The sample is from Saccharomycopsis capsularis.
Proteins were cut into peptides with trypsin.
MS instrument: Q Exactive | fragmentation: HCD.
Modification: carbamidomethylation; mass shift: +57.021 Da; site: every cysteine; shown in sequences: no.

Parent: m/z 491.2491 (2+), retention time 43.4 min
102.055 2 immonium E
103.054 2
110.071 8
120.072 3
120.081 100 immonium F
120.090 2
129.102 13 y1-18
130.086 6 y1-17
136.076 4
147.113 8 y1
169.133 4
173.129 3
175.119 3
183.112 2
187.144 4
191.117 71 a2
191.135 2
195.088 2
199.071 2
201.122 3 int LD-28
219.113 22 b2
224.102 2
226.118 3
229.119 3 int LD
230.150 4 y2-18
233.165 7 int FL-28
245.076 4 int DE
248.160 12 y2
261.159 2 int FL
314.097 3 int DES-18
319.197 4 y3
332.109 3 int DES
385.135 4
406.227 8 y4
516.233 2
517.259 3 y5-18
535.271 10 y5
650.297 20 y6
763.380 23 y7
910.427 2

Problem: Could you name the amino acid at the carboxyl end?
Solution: Lysine, symbol K.

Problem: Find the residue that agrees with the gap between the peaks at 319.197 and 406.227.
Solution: The gap amounts to 87.030; the matching residue is serine (S) at residue mass 87.032.

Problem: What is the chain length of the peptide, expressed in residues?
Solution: 9 amino acid residues.

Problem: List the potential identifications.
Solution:
1) AFLDESATK, 0.99

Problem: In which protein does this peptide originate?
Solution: Fatty acid synthase subunit alpha (DASC09_027220, A0AAV5QKT0, Saccharomycopsis crataegensis), residues 468 to 476.